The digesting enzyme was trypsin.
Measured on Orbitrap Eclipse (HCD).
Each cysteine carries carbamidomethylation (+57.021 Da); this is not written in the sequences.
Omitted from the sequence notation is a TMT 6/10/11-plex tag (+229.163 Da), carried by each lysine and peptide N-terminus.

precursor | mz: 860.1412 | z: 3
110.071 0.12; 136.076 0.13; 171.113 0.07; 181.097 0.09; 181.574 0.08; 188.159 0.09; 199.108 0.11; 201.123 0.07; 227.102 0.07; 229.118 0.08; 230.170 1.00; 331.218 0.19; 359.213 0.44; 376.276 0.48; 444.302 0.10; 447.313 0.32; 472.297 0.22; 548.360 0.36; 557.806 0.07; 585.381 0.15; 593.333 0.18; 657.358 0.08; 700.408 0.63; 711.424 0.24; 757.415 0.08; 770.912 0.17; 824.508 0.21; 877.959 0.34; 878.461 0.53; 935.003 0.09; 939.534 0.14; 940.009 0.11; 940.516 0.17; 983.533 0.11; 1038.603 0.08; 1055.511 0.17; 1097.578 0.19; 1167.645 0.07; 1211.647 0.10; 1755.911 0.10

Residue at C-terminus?
K (lysine).

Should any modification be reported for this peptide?
The answer is no.

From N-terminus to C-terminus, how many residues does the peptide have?
It has 19 residues.

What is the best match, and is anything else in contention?
  EILDSRGNPTVEVDLYTAK	99%

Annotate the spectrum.
376.276 = y1; 447.313 = y2; 548.360 = y3; 711.424 = y4; 824.508 = y5; 939.534 = y6; 1038.603 = y7; 1167.645 = y8; 940.009 = y15²⁺; 359.213 = b1; 472.297 = b2; 585.381 = b3; 700.408 = b4; 557.806 = b8²⁺; 1211.647 = b9; 770.912 = b12²⁺; 877.959 = b14²⁺; 983.533 = b7-NH3; 1097.578 = b8-NH3; 331.218 = a1; 444.302 = a2; 171.113 = internal-PT-CO; 181.097 = internal-PT-H2O; 199.108 = internal-PT; 201.123 = internal-TV; 229.118 = internal-LD; 136.076 = immonium Y; 230.170 = whole tag; 878.461 = b14²⁺+i; 940.516 = y15²⁺+i

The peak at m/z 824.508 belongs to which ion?
That peak, m/z 824.508, is y5: the last 5 residues (LYTAK), charge 1+.

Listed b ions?
b1, b2, b3, b4, b8, b9, b12 and b14.